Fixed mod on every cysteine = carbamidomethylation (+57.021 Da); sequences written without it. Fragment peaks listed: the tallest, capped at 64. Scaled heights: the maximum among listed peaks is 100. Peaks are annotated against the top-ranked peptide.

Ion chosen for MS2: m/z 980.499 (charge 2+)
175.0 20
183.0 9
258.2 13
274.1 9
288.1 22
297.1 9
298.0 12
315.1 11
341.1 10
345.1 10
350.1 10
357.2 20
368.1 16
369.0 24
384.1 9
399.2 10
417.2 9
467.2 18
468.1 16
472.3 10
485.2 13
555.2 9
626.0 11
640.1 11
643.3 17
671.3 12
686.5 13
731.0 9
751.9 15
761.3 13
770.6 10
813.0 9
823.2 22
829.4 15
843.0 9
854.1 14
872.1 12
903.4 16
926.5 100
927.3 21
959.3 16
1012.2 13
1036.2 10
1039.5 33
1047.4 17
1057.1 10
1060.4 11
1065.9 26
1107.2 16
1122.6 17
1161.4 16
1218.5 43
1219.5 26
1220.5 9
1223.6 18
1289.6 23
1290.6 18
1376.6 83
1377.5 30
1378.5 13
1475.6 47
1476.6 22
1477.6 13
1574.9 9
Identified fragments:
1376.6  y15
1475.6  y16
1218.5  y13
1377.5  y15 13C
1219.5  y13 13C
369.0  b4-NH3
1289.6  y14
1476.6  y16 13C
288.1  y2
823.2  y18 2+
175.0  y1
1290.6  y14 13C
467.2  b5-H2O
643.3  a7
1047.4  y11
1161.4  y12
368.1  b4-H2O
903.4  y9
485.2  b5
761.3  y7
298.0  b3-NH3
671.3  b7
315.1  b3
472.3  y4
297.1  b3-H2O
183.0  b2-NH3
Rank 1: QADAVVSAGNSGAAMASALLR
Probability correct: 0.99
Share of listed intensity explained: 49%
Bonds covered: 12 of 20
Organism: Trichodesmium erythraeum
Order not shown by the fragments: Q1-D3, A4-V5, S11-G12, M15-S17, A18-L19

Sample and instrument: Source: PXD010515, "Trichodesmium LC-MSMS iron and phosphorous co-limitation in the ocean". Organism of origin: Trichodesmium erythraeum IMS101. Experimental condition: strain: IMS101. The digest was prepared with trypsin. Data acquired on Orbitrap Fusion. Expect fragment mass errors of up to 0.5 m/z.